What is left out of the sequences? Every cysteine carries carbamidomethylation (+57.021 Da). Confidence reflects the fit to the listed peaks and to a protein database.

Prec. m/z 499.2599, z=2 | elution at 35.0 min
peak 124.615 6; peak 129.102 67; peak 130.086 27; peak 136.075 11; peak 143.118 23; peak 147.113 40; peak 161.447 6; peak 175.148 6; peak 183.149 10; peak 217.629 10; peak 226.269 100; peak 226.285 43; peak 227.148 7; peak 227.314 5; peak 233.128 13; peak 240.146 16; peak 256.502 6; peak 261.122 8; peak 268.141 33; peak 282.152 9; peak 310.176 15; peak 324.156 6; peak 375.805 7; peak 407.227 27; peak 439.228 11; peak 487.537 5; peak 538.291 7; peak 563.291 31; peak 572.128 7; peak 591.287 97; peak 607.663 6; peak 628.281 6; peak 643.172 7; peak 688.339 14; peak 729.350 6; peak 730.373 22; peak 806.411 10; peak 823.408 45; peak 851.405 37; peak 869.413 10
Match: [-17.0265]-QRPPEPYK, secure
Elemental formula: C46H68N12O13 | Bonds covered: 4 of 7 | From protein: Large ribosomal subunit protein uL6 alpha-beta domain-containing protein (CHLRE_09g415950v5, A8J503) | Organism: Chlamydomonas reinhardtii | Precursor neutral mass: 996.505 Da
Fragment assignments:
591.287  b5
129.102  y1-H2O
823.408  a7
147.113  y1
851.405  b7
268.141  b2
563.291  a5
130.086  y1-NH3
407.227  y3
730.373  y6
240.146  a2
310.176  y2
688.339  b6
233.128  int(PY-CO)
136.075  immonium Y
261.122  int(PY)
324.156  int(PPE)

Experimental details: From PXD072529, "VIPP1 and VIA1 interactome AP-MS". Organisms in this study: Synechocystis sp. PCC 6803 and Chlamydomonas reinhardtii. Digitonin lysis, anti-VIPP1 (Protein A Dynabeads) or anti-FLAG M2 immunoprecipitation, SDS-PAGE, in-gel reduction, alkylation and trypsin digestion; nano-LC C18 with Orbitrap Exploris 480 FAIMS DDA or Orbitrap Astral DIA. enzyme=trypsin. Frag. method: HCD.